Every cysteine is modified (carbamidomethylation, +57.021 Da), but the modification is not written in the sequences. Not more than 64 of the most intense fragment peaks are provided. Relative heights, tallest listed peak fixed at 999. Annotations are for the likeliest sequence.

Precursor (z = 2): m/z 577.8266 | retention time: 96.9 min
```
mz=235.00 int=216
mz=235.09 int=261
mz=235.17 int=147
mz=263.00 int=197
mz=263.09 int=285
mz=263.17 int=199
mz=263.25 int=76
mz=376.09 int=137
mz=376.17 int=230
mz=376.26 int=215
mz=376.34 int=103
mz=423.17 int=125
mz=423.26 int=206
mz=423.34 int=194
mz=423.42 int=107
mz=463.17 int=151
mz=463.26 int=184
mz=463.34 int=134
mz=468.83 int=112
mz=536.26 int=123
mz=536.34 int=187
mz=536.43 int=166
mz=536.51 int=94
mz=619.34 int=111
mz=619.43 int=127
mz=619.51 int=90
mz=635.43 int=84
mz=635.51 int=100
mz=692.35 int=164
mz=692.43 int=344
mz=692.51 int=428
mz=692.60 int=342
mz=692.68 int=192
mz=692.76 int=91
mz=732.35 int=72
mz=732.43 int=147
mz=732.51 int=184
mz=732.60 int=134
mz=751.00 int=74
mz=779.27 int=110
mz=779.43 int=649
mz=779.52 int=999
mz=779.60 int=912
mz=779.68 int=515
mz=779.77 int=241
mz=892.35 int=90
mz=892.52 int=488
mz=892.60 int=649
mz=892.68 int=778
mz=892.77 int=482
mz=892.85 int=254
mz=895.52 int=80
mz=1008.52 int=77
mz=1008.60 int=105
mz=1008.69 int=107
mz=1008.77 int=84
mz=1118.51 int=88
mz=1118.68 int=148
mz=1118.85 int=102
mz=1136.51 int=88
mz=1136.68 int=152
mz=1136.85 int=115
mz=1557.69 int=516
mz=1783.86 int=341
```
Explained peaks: a2 = 235.09, b2 = 263.09, b3 = 376.17, y3 = 423.26, b4 = 463.26, y4 = 536.34, b6 = 619.43, y5 = 635.51, y6 = 692.51, b7 = 732.51, y7 = 779.52, y8 = 892.68, b8 = 895.52, b9 = 1008.69
Assignment: DFLSGVLYIK
ID confidence: 0.99
Molecular formula: C56H87N11O15
Mass error: +0.3 ppm
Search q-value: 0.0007
From protein: Cell division protein SepF (TS59_0644, A0AAE2JSR6)
Measured neutral mass: 1153.639 Da

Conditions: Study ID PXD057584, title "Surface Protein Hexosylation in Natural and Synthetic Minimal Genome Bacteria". Organisms in this study: Mycoplasmoides genitalium G37 and Mycoplasma mycoides subsp. capri str. GM12. Sample conditions: strain: JCVI-Syn3A; material: membrane-enriched cell fraction; genotype: synthetic minimal genome; medium: SP4 medium with 3 mg/mL maltose; time: stationary phase; extract: trypsin/Lys-C digest, C18 cleanup. Proteolytic enzyme: trypsin. MS used: LTQ Orbitrap Velos Pro. MS2 resolution: low (0.5 m/z tolerance).